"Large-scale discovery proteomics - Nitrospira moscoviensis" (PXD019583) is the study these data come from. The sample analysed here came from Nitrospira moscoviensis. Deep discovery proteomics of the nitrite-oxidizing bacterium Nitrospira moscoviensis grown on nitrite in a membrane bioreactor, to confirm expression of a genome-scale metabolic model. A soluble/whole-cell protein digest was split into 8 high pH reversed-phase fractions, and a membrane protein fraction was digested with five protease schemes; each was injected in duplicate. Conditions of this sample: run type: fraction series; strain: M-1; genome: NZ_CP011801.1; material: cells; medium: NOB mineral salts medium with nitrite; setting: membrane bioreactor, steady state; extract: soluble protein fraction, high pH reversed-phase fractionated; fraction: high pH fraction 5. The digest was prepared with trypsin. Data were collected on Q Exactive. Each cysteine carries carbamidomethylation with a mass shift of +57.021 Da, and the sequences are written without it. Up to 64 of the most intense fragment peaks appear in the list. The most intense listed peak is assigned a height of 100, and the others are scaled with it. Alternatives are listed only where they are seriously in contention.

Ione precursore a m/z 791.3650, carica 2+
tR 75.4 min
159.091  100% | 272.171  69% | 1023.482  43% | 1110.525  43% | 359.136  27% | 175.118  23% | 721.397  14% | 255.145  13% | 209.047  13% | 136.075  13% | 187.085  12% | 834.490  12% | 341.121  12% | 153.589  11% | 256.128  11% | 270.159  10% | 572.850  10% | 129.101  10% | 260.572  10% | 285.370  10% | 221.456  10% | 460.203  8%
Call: GDWISPTFNYEPR, 0.90
Modified residues: none
Molecular formula: C73H100N18O22
Intensity explained: 71%
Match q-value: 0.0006
Source protein: Putative Glycosyl transferase, family 39 (NITMOv2_4436, A0A0K2GIN5)
Location: 49-61
Neutral mass: 1580.715 Da
Peak identities:
175.118,y1+
272.171,y2+
1023.482,y8+
1110.525,y9+
359.136,b3+
255.145,y2-NH3+
341.121,b3-H2O+
136.075,Imm-Y
159.091,Imm-W